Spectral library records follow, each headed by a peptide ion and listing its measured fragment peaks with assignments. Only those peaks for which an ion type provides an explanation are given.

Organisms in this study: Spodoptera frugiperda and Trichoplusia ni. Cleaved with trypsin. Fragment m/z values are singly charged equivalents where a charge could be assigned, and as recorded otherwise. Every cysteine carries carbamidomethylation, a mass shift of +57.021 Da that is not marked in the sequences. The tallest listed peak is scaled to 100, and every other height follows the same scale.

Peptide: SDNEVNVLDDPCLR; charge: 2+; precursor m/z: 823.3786
112.087	2	imm(R-NH3)
158.092	3	y1-NH3+
175.071	2	a2+
175.119	33	y1+
185.056	2	b2-H2O+
186.124	2	int(VN-CO)
201.123	2	int(EV-CO)
203.066	5	b2+
211.107	2	int(EV-H2O)
213.087	2	int(DP)
214.119	4	int(VN)
216.098	4	int(NE-CO)
226.082	6	int(NE-H2O)
229.117	2	int(EV)
230.077	3	int(DN)
244.093	14	int(NE)
258.090	3	int(PC)
299.100	2	b3-H2O+
317.109	8	b3+
325.151	3	int(NEV-H2O)
343.160	6	int(NEV)
359.119	3	int(DNE)
418.157	4	a4+
428.141	2	b4-H2O+
429.125	6	b4-NH3+
446.152	16	b4+
528.194	2	b5-NH3+
528.261	5	y4-NH3+
545.286	100	y4+
642.230	3	b6-NH3+
660.313	14	y5+
730.334	2	a7+
758.324	2	b7+
775.339	10	y6+
888.423	22	y7+
987.492	8	y8+
1084.504	4	y9-NH3+
1101.535	23	y9+
1200.599	9	y10+
Assignment confidence: firm, 99%

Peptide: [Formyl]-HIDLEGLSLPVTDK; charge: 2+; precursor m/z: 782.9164
110.072	88	imm(H)
129.102	63	y1-H2O+
130.086	36	y1-NH3+
147.113	71	y1+
166.061	100	b1+
279.145	19	b2+
363.188	28	y3+
394.173	90	b3+
413.203	14	int(PVTD)
507.257	16	b4+
541.298	14	y5-H2O+
559.309	90	y5+
636.298	11	b5+
693.325	31	b6+
759.420	12	y7+
875.423	19	b8-H2O+
929.526	9	y9+
Assignment confidence: good, 90%